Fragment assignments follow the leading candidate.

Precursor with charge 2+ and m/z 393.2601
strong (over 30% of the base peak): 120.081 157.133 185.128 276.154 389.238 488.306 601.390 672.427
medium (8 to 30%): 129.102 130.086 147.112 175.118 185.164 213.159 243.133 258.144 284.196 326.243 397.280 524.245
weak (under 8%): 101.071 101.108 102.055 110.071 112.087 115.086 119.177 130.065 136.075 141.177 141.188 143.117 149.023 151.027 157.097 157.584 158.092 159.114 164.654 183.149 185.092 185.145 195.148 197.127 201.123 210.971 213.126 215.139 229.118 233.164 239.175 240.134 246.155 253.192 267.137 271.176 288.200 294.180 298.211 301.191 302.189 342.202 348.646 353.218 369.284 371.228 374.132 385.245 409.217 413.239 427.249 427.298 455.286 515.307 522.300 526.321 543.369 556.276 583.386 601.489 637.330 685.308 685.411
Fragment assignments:
| m/z | ion |
|---|---|
| 101.11 | imm K |
| 102.06 | imm E |
| 129.10 | y1-H2O |
| 130.09 | y1-NH3 |
| 147.11 | y1 |
| 157.13 | a2 |
| 185.13 | b2 |
| 185.16 | internal-LV-CO |
| 213.16 | internal-LV |
| 215.14 | internal-LE-CO |
| 243.13 | internal-LE |
| 258.14 | y2-H2O |
| 276.15 | y2 |
| 284.20 | internal-ALV |
| 298.21 | b3 |
| 326.24 | internal-LVL |
| 342.20 | internal-VLE |
| 369.28 | a4 |
| 371.23 | y3-H2O |
| 389.24 | y3 |
| 397.28 | b4 |
| 455.29 | internal-LVLE |
| 488.31 | y4 |
| 601.39 | y5 |
| 672.43 | y6 |
Peptide call: IALVLEK
Match confidence: secure, 99%
Mods: none; Formula: C37H68N8O10; Calculated monoisotopic mass: 784.5058 Da; Precursor mass error: -0.2 ppm; Matched intensity: 77%; Backbone bonds with an ion: 6 of 6; Protein: MATH domain-containing protein (AXG93_4510s1050, A0A176WFE5); Neutral mass: 784.506 Da; Order not shown by the fragments: none

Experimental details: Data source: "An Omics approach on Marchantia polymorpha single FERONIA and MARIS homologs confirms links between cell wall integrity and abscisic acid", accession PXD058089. organism=Marchantia polymorpha. Sample conditions: run type: fraction series; material: thallus with rhizoids; pooled conditions: Tak-1, Tak-2, Mpfer-1, Mpmri-1; extract: strong cation exchange fractionation; fraction: SCX fraction 7. Digest: trypsin. Instrument and fragmentation method: Q Exactive Plus, HCD.